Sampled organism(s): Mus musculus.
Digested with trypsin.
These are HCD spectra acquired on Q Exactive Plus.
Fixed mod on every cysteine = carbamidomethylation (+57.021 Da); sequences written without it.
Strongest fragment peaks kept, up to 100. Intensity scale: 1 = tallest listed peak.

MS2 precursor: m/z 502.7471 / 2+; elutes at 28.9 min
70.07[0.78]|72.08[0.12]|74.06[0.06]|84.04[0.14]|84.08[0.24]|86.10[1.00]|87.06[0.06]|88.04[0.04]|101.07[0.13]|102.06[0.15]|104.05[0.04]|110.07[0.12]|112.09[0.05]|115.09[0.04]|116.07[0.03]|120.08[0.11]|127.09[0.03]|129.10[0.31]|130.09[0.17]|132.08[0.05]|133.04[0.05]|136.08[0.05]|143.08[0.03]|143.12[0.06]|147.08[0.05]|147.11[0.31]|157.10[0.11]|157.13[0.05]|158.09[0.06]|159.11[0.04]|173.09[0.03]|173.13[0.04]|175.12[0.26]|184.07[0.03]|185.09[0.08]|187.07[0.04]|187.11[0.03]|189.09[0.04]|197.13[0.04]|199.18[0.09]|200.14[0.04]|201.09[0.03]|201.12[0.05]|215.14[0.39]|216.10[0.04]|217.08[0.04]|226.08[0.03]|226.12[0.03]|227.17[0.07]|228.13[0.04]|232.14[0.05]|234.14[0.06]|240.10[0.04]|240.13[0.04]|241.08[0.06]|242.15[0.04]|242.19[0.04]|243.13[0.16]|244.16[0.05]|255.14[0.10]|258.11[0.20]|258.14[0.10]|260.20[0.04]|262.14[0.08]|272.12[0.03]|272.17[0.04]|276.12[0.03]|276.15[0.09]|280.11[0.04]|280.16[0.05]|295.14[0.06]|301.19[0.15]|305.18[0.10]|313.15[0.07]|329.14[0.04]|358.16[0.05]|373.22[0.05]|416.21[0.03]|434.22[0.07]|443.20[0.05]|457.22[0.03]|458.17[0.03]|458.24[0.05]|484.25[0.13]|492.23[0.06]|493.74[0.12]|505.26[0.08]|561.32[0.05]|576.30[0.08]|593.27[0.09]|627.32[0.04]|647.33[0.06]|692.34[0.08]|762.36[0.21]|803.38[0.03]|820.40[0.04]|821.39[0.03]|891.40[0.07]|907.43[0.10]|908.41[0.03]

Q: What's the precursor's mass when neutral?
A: Applying (m/z − 1.00728) × 2 yields 1003.480 Da.

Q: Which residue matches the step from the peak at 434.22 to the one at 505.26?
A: Subtraction gives 71.04, which matches the residue mass of alanine (A) (71.04).

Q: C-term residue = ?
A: Residue: lysine (K).

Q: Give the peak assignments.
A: 147.11 = y1+ | 234.14 = y2+ | 305.18 = y3+ | 434.22 = y4+ | 505.26 = y5+ | 576.30 = y6+ | 647.33 = y7+ | 762.36 = y8+ | 891.40 = y9+ | 243.13 = b2+ | 358.16 = b3+ | 129.10 = y1-H2O+ | 130.09 = y1-NH3+ | 416.21 = y4-H2O+ | 215.14 = a2+ | 493.74 = parent-H2O++ | 258.11 = internal DAA | 272.12 = internal AAE | 329.14 = internal DAAA | 84.04 = Imm-E-H2O | 84.08 = Imm-K-NH3 | 86.10 = Imm-L/I | 88.04 = Imm-D | 102.06 = Imm-E

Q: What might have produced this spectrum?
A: LEDAAAEASK
Confidence in the match: firm
Lower-ranked matches: none